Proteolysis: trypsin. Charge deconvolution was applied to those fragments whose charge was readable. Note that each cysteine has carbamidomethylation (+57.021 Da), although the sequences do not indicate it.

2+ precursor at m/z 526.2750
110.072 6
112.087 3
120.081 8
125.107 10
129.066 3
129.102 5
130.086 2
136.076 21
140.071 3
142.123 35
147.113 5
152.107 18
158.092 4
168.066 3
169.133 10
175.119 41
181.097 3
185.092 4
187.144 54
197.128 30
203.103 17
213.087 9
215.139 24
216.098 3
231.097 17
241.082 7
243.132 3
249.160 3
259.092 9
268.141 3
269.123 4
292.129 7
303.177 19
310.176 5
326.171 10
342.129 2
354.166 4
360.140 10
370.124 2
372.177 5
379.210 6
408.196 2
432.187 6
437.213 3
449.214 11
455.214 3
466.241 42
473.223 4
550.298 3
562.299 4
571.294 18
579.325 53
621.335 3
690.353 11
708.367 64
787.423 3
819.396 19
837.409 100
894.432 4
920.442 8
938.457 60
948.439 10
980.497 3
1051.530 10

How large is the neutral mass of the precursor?
Neutral mass: 1050.535 Da; formula: (m/z − 1.00728) × 2.

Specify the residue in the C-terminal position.
That is arginine (R).

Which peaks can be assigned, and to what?
y1 at 175.119 | y2 at 303.177 | y3 at 466.241 | y4 at 579.325 | y5 at 708.367 | y6 at 837.409 | y7 at 938.457 | b2 at 215.139 | b4 at 473.223 | y1-NH3 at 158.092 | y3-NH3 at 449.214 | y4-NH3 at 562.299 | y5-H2O at 690.353 | y6-H2O at 819.396 | y7-H2O at 920.442 | b2-H2O at 197.128 | b3-H2O at 326.171 | b4-H2O at 455.214 | a2 at 187.144 | internal TE-CO at 203.103 | internal TE-H2O at 213.087 | internal TE at 231.097 | internal EE-H2O at 241.082 | internal EL at 243.132 | internal EE at 259.092 | internal YQ at 292.129 | internal TEE-H2O at 342.129 | internal EEL-H2O at 354.166 | internal TEE at 360.140 | internal EEL at 372.177 | R-NH3 immonium at 112.087 | Y immonium at 136.076

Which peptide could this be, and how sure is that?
{"LTEELYQR": "very high"}

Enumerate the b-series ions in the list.
b2 and b4.

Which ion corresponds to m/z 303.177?
Assignment for m/z 303.177: y2, i.e. the last 2 residues (QR), charge 1+.

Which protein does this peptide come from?
Valine--tRNA ligase (LOC118269317, A0A9R0DXX1, Spodoptera frugiperda), residues 871 to 878 (other genes whose proteins hold it: 1).

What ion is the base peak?
m/z 837.409 corresponds to y6, i.e. the last 6 residues (EELYQR), charge 1+.